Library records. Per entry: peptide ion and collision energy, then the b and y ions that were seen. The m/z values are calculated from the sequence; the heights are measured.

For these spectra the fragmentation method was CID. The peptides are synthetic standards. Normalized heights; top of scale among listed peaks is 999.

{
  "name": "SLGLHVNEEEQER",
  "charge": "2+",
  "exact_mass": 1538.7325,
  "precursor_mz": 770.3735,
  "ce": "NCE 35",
  "mz_values": [258.145, 304.162, 304.182, 371.229, 432.220, 467.199, 490.246, 508.288, 561.263, 585.263, 607.356, 641.805, 670.315, 690.305, 721.399, 726.857, 819.348, 850.442, 933.391, 979.484, 1032.459, 1108.527, 1169.518, 1236.585, 1282.602, 1339.624, 1365.628],
  "intensity_values": [58, 21, 21, 8, 76, 3, 90, 184, 163, 718, 305, 95, 507, 147, 61, 71, 150, 114, 999, 80, 709, 72, 437, 30, 12, 42, 80],
  "label": ["b3", "y2", "b6++", "b4", "y3", "y7++", "b9++", "b5", "y4", "y9++", "b6", "y10++", "y11++", "y5", "b7", "y12++", "y6", "b8", "y7", "b9", "y8", "b10", "y9", "b11", "y10", "y11", "b12"]
}

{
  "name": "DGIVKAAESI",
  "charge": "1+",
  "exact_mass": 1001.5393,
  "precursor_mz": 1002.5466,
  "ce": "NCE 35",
  "mz_values": [286.140, 385.208, 419.214, 490.251, 513.303, 584.340, 618.346, 655.377, 717.414, 784.420, 830.498, 871.452, 887.520],
  "intensity_values": [22, 157, 1, 5, 124, 451, 357, 416, 159, 999, 33, 649, 640],
  "label": ["b3", "b4", "y4", "y5", "b5", "b6", "y6", "b7", "y7", "b8", "y8", "b9", "y9"]
}

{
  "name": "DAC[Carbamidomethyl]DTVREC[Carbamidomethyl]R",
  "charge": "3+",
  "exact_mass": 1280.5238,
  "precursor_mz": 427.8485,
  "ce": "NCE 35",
  "mz_values": [175.119, 187.071, 310.650, 335.150, 347.102, 360.185, 409.677, 410.708, 462.129, 464.192, 468.222, 474.198, 548.237, 554.213, 563.177, 583.756, 620.293, 662.245, 719.362, 818.346],
  "intensity_values": [3, 66, 18, 13, 27, 20, 8, 59, 6, 4, 241, 4, 999, 1, 3, 15, 1, 1, 1, 1],
  "label": ["y1", "b2", "y4++", "y2", "b3", "y5++", "b7++", "y6++", "b4", "y3", "y7++", "b8++", "y8++", "b9++", "b5", "y9++", "y4", "b6", "y5", "b7"]
}

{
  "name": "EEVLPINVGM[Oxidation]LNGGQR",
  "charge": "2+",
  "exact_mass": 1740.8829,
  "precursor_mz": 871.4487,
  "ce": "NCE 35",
  "mz_values": [259.092, 303.178, 358.161, 360.199, 417.220, 424.706, 471.245, 474.240, 531.261, 531.263, 568.298, 587.803, 636.330, 644.347, 681.382, 692.872, 742.406, 791.383, 795.425, 806.927, 848.404, 894.493, 947.473, 951.515, 1061.516, 1098.550, 1174.600, 1211.634, 1271.652, 1325.677, 1382.698, 1384.737, 1439.720, 1483.805, 1567.778, 1612.848],
  "intensity_values": [15, 7, 112, 15, 50, 49, 92, 4, 82, 82, 22, 3, 961, 73, 71, 425, 83, 58, 52, 23, 512, 112, 137, 11, 330, 29, 27, 24, 999, 46, 8, 52, 5, 2, 26, 1],
  "label": ["b2", "y2", "b3", "y3", "y4", "y8++", "b4", "y9++", "y10++", "y5", "b5", "y11++", "y12++", "y6", "b6", "y13++", "y14++", "y7", "b7", "y15++", "y8", "b8", "y9", "b9", "y10", "b10", "y11", "b11", "y12", "b12", "b13", "y13", "b14", "y14", "b15", "y15"]
}

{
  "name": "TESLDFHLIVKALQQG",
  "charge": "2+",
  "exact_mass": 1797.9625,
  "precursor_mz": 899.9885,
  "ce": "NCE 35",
  "mz_values": [318.130, 332.156, 431.214, 445.241, 472.230, 485.308, 516.278, 546.241, 578.306, 627.372, 642.353, 644.373, 677.872, 684.885, 693.309, 734.414, 741.427, 743.441, 784.943, 798.443, 830.368, 849.465, 856.525, 862.473, 943.452, 969.609, 1056.536, 1106.668, 1155.604, 1253.736, 1283.699, 1354.737, 1368.763, 1467.821, 1481.848, 1568.880, 1595.879, 1723.938],
  "intensity_values": [18, 67, 13, 46, 9, 21, 65, 86, 17, 168, 14, 556, 80, 45, 67, 124, 108, 578, 507, 388, 314, 35, 533, 454, 500, 347, 687, 343, 999, 235, 193, 103, 79, 320, 10, 16, 123, 1],
  "label": ["b3", "y3", "b4", "y4", "b8++", "y9++", "y5", "b5", "b10++", "y11++", "b11++", "y6", "b12++", "y12++", "b6", "b13++", "y13++", "y7", "y14++", "b14++", "b7", "y15++", "y8", "b15++", "b8", "y9", "b9", "y10", "b10", "y11", "b11", "b12", "y12", "b13", "y13", "y14", "b14", "b15"]
}

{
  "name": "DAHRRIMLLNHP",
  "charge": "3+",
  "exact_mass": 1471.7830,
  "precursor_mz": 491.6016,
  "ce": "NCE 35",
  "mz_values": [184.090, 187.071, 240.619, 240.632, 253.130, 297.174, 318.670, 324.130, 362.694, 367.172, 375.212, 419.236, 440.732, 480.231, 480.257, 497.274, 497.287, 553.816, 575.337, 593.341, 610.838, 636.332, 643.867, 679.367, 679.385, 724.381, 749.417, 837.465, 880.457, 993.541, 993.566, 1106.625, 1220.668],
  "intensity_values": [2, 7, 3, 3, 12, 4, 10, 4, 6, 8, 9, 21, 20, 53, 53, 11, 11, 67, 17, 20, 271, 27, 15, 999, 999, 5, 3, 6, 2, 1, 1, 1, 1],
  "label": ["y3++", "b2", "b4++", "y4++", "y2", "y5++", "b5++", "b3", "y6++", "y3", "b6++", "y7++", "b7++", "b4", "y4", "b8++", "y8++", "b9++", "y9++", "y5", "b10++", "b5", "y10++", "b11++", "y11++", "y6", "b6", "y7", "b7", "b8", "y8", "b9", "b10"]
}

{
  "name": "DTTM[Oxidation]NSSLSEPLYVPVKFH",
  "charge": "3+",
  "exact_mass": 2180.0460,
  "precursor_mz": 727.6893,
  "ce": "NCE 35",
  "mz_values": [216.124, 217.082, 303.145, 314.184, 318.130, 431.240, 445.250, 465.165, 501.792, 530.309, 550.319, 579.208, 614.840, 627.361, 658.356, 666.240, 714.898, 726.430, 753.272, 758.414, 801.930, 858.951, 866.356, 889.493, 932.469, 953.388, 982.993, 1002.577, 1013.496, 1033.517, 1082.431, 1099.630, 1179.483, 1228.672, 1292.568, 1315.704, 1428.789, 1455.631, 1515.821, 1554.699],
  "intensity_values": [3, 20, 43, 116, 10, 34, 37, 53, 38, 26, 292, 105, 179, 608, 251, 150, 210, 3, 73, 537, 296, 999, 87, 178, 596, 29, 464, 43, 90, 14, 39, 65, 14, 27, 16, 8, 3, 10, 1, 4],
  "label": ["y3++", "b2", "y2", "y5++", "b3", "y3", "y7++", "b4", "y8++", "y4", "y9++", "b5", "y10++", "y5", "y11++", "b6", "y12++", "y6", "b7", "y13++", "y14++", "y15++", "b8", "y7", "y16++", "b9", "y17++", "y8", "b18++", "y18++", "b10", "y9", "b11", "y10", "b12", "y11", "y12", "b13", "y13", "b14"]
}

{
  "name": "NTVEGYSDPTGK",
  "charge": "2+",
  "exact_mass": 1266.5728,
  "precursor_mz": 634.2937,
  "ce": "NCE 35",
  "mz_values": [204.134, 216.098, 305.182, 315.166, 384.182, 402.235, 444.209, 477.214, 501.230, 517.262, 526.748, 577.272, 604.294, 664.294, 751.326, 767.357, 824.378, 866.353, 953.421, 963.405, 1052.490, 1064.453, 1121.475, 1153.537],
  "intensity_values": [16, 179, 12, 177, 23, 263, 200, 11, 43, 175, 84, 59, 405, 95, 66, 191, 786, 157, 999, 3, 438, 30, 11, 3],
  "label": ["y2", "b2", "y3", "b3", "y7++", "y4", "b4", "y9++", "b5", "y5", "y10++", "y11++", "y6", "b6", "b7", "y7", "y8", "b8", "y9", "b9", "y10", "b10", "b11", "y11"]
}

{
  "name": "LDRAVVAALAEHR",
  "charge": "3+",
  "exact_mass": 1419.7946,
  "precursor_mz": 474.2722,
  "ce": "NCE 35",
  "mz_values": [156.593, 175.119, 221.114, 229.118, 256.632, 278.166, 312.178, 313.174, 327.700, 348.693, 363.219, 384.212, 385.219, 398.737, 433.746, 441.220, 455.279, 456.257, 490.798, 512.258, 518.799, 555.319, 555.325, 596.849, 623.849, 625.342, 654.363, 654.393, 696.379, 725.430, 767.416, 796.468, 866.484, 909.552, 980.589, 1109.631],
  "intensity_values": [51, 57, 10, 5, 113, 4, 241, 338, 18, 223, 68, 242, 59, 279, 41, 488, 134, 37, 20, 999, 7, 112, 112, 8, 99, 362, 177, 177, 176, 202, 73, 488, 6, 59, 13, 25],
  "label": ["y2++", "y1", "y3++", "b2", "y4++", "b5++", "y2", "y5++", "b6++", "y6++", "b7++", "y7++", "b3", "b8++", "y8++", "y3", "b9++", "b4", "b10++", "y4", "y10++", "b11++", "b5", "y11++", "b12++", "y5", "y12++", "b6", "y6", "b7", "y7", "b8", "y8", "b9", "b10", "b11"]
}

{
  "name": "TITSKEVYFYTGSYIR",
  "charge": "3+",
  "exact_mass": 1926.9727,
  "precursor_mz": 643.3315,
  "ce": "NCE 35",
  "mz_values": [215.139, 226.137, 269.653, 288.203, 298.164, 316.187, 348.687, 380.216, 403.219, 430.219, 451.266, 461.748, 503.753, 531.314, 535.282, 538.298, 585.285, 595.320, 616.814, 634.819, 660.356, 667.337, 695.848, 696.367, 699.340, 739.364, 759.425, 763.388, 806.904, 820.896, 857.428, 859.431, 877.438, 913.970, 922.488, 1006.499, 1069.556, 1169.563, 1232.620],
  "intensity_values": [81, 8, 3, 42, 8, 27, 68, 10, 10, 120, 92, 85, 92, 35, 125, 167, 85, 677, 433, 598, 14, 404, 81, 485, 14, 131, 105, 11, 89, 77, 999, 191, 99, 12, 112, 29, 120, 7, 25],
  "label": ["b2", "y3++", "y4++", "y2", "y5++", "b3", "y6++", "b7++", "b4", "y7++", "y3", "b8++", "y8++", "b5", "b9++", "y4", "y9++", "y5", "b10++", "y10++", "b6", "b11++", "b12++", "y6", "y11++", "b13++", "b7", "y12++", "y13++", "b14++", "y14++", "y7", "b15++", "y15++", "b8", "y8", "b9", "y9", "b10"]
}

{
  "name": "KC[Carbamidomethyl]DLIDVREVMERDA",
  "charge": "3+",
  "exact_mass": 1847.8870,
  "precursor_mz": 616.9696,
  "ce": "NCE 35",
  "mz_values": [181.095, 205.082, 259.126, 289.133, 311.137, 361.183, 373.181, 404.160, 425.192, 490.226, 500.766, 503.243, 517.244, 552.777, 565.287, 610.290, 621.266, 630.328, 666.832, 680.342, 720.334, 723.375, 744.863, 745.355, 780.888, 822.913, 844.423, 849.377, 860.903, 880.427, 1000.524, 1005.478, 1104.547, 1129.567, 1445.742],
  "intensity_values": [1, 2, 2, 6, 3, 11, 3, 17, 4, 6, 13, 13, 48, 999, 16, 23, 7, 11, 9, 5, 11, 87, 17, 401, 127, 22, 35, 19, 461, 36, 4, 5, 12, 1, 1],
  "label": ["y3++", "y2", "b4++", "b2", "y5++", "y3", "b6++", "b3", "y7++", "y4", "b8++", "y8++", "b4", "y9++", "b9++", "y10++", "y5", "b5", "y11++", "b11++", "y6", "y12++", "b12++", "b6", "y13++", "b13++", "b7", "y7", "y14++", "b14++", "b8", "y8", "y9", "b9", "y12"]
}

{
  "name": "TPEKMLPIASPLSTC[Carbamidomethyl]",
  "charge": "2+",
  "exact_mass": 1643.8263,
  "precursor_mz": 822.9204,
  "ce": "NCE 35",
  "mz_values": [280.096, 328.150, 367.128, 399.215, 456.245, 480.212, 491.276, 534.792, 577.265, 583.318, 587.286, 639.860, 659.349, 664.297, 683.376, 700.370, 723.870, 733.900, 735.334, 772.397, 797.423, 848.418, 910.507, 945.471, 981.544, 1058.555, 1068.576, 1165.629, 1189.596, 1278.713, 1317.691, 1365.745, 1446.733, 1466.792],
  "intensity_values": [42, 12, 54, 20, 41, 8, 2, 7, 531, 19, 68, 31, 14, 454, 52, 937, 23, 78, 150, 56, 37, 25, 313, 999, 552, 77, 543, 7, 22, 166, 21, 73, 9, 41],
  "label": ["y2", "b3", "y3", "b7++", "b4", "y4", "b9++", "b10++", "y5", "b11++", "b5", "b12++", "y12++", "y6", "b13++", "b6", "y13++", "b14++", "y7", "y14++", "b7", "y8", "b8", "y9", "b9", "y10", "b10", "b11", "y11", "b12", "y12", "b13", "y13", "b14"]
}

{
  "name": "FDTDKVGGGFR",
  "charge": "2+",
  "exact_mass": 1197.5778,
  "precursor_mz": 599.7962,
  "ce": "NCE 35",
  "mz_values": [175.119, 247.130, 263.103, 322.187, 360.711, 364.150, 379.209, 382.185, 410.695, 418.225, 436.230, 439.206, 468.749, 479.177, 493.252, 512.740, 526.262, 592.320, 607.272, 706.341, 720.415, 763.362, 820.384, 835.442, 877.405, 936.490, 1024.473, 1051.517],
  "intensity_values": [14, 2, 132, 12, 141, 45, 30, 7, 5, 47, 118, 1, 895, 179, 999, 5, 219, 710, 61, 316, 328, 47, 17, 133, 10, 100, 27, 13],
  "label": ["y1", "y5++", "b2", "y2", "y7++", "b3", "y3", "b7++", "b8++", "y8++", "y4", "b9++", "y9++", "b4", "y5", "b10++", "y10++", "y6", "b5", "b6", "y7", "b7", "b8", "y8", "b9", "y9", "b10", "y10"]
}

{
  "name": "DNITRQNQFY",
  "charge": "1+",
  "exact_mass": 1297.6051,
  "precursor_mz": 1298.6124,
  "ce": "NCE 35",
  "mz_values": [444.209, 457.208, 571.251, 600.310, 699.310, 728.369, 842.411, 855.411, 956.458, 970.470, 1069.542, 1117.538, 1183.585],
  "intensity_values": [3, 2, 2, 21, 6, 9, 15, 21, 15, 20, 19, 54, 999],
  "label": ["b4", "y3", "y4", "b5", "y5", "b6", "b7", "y6", "y7", "b8", "y8", "b9", "y9"]
}